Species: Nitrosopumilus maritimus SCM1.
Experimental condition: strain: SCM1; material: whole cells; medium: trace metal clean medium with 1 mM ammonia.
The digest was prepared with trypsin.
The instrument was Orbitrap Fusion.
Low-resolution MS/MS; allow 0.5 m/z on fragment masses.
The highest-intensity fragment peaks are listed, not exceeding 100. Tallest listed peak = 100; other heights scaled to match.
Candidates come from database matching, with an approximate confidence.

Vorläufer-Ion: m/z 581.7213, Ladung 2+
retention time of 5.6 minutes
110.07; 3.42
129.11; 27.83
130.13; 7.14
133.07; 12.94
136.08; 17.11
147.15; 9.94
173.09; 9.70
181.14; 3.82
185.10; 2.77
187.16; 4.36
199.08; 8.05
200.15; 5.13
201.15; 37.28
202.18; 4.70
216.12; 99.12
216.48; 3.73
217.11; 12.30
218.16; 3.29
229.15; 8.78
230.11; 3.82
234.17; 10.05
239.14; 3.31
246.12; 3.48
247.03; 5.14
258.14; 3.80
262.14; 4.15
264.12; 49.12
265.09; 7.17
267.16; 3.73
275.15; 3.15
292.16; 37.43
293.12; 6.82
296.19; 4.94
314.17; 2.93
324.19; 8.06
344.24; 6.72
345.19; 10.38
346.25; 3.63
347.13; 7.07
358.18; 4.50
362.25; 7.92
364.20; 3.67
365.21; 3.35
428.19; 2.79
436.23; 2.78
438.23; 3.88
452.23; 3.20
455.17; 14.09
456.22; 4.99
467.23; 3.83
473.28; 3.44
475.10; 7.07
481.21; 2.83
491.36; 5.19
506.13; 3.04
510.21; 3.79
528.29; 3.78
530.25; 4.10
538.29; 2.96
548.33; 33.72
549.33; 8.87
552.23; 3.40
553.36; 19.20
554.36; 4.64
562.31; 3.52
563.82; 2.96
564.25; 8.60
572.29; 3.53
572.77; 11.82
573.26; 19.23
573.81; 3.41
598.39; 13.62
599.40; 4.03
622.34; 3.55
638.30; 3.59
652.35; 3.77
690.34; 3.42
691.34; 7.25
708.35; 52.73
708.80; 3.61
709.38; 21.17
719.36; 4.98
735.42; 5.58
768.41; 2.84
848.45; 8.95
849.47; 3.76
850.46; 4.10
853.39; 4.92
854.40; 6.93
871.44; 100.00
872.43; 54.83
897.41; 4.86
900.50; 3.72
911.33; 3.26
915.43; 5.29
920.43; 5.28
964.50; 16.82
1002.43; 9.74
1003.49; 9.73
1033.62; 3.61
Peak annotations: 147.15 -> y1 | 234.17 -> y2 | 362.25 -> y3 | 491.36 -> y4 | 548.33 -> y5 | 708.35 -> y6 | 871.44 -> y7 | 1002.43 -> y8 | 292.16 -> b2 | 455.17 -> b3 | 129.11 -> y1-H2O | 216.12 -> y2-H2O | 344.24 -> y3-H2O | 345.19 -> y3-NH3 | 473.28 -> y4-H2O | 530.25 -> y5-H2O | 690.34 -> y6-H2O | 691.34 -> y6-NH3 | 853.39 -> y7-H2O | 854.40 -> y7-NH3 | 911.33 -> b7-H2O | 133.07 -> a1 | 264.12 -> a2 | 572.77 -> precursor-H2O²⁺ | 136.08 -> imm. Y | 456.22 -> b3+i | 549.33 -> y5+i | 872.43 -> y7+i
Hits: {"C[Carbamidomethyl]MYC[Carbamidomethyl]GEQSK": 0.99}
Modifications: carbamidomethylation on C1 and carbamidomethylation on C4
Formula: C45H71N13O17S3
Mass error: +2.4 ppm
Bonds covered: 8 of 8
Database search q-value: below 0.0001
Source protein: Proline--tRNA ligase (proS, A9A3C5)
Taxon: Nitrosopumilus maritimus